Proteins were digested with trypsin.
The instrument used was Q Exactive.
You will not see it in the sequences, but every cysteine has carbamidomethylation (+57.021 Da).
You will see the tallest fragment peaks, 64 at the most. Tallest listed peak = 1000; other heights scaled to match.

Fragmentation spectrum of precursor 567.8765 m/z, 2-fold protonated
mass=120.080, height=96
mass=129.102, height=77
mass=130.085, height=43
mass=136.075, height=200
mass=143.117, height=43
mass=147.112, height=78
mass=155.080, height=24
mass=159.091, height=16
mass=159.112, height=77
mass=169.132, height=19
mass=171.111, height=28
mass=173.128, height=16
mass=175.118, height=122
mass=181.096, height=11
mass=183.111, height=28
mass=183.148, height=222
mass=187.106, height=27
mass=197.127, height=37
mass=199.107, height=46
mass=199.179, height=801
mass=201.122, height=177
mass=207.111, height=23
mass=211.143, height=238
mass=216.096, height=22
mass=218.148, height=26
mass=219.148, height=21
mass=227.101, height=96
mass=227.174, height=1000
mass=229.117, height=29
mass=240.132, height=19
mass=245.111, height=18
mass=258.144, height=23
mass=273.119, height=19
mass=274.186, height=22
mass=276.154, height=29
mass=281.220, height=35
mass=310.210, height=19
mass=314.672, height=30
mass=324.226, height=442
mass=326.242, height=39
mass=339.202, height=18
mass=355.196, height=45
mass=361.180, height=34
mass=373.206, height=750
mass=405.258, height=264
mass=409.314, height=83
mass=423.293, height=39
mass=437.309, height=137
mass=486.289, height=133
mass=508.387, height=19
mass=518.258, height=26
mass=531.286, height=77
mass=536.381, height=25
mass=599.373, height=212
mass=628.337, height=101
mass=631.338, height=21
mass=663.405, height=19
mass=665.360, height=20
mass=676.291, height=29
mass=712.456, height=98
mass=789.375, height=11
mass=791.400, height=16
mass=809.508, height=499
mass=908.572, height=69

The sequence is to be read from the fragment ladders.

The precursor appears at m/z 567.8765 with charge 2+; its neutral mass is 1133.738 Da.

y series (read from the C-terminus; start 19.018, water plus a proton):
y1 147.112: +128.094 = K
y2 276.154: +129.042 = E
y3 373.206: +97.052 = P
y4 486.289: +113.083 = L/I
y5 599.373: +113.084 = L/I
y6 712.456: +113.083 = L/I
y7 809.508: +97.052 = P
y8 908.572: +99.064 = V
Between the last y ion and the whole peptide (MH+): 226.17 = a gap consistent with L/I + L/I

Start at 1.007 (a proton) and follow the b series from the N-terminus:
b2 227.174: +226.167 = a gap consistent with L/I + L/I
b3 326.242: +99.068 = V
b4 423.293: +97.051 = P
b5 536.381: +113.088 = L/I

These steps get as far as [226.167 Da]VPLLLPEK, leaving the gaps open. Read L as L or I.

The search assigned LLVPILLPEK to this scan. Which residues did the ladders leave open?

226.167 Da is LL, whose residues add up to 226.168.
Its calculated mass is 1133.742 Da, and the precursor gives 1133.738.

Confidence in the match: 99%
Fragment ions:
ion	m/z
b2	227.174
a2	199.179
y3	373.206
y7	809.508
int. PIL	324.226
y7 2+	405.258
int. PI	211.143
int. PI-CO	183.148
y5	599.373
int. PILL	437.309
y4	486.289
y6	712.456
int. PE	227.101
y1	147.112
y1-H2O	129.102
y8	908.572
int. PE-CO	199.107
y3-H2O	355.196
y1-NH3	130.085
b4	423.293
b3	326.242
int. VP	197.127
y2	276.154
b5	536.381
y2-H2O	258.144
int. VP-CO	169.132
int. LVP	310.210
int. PILLPE	663.405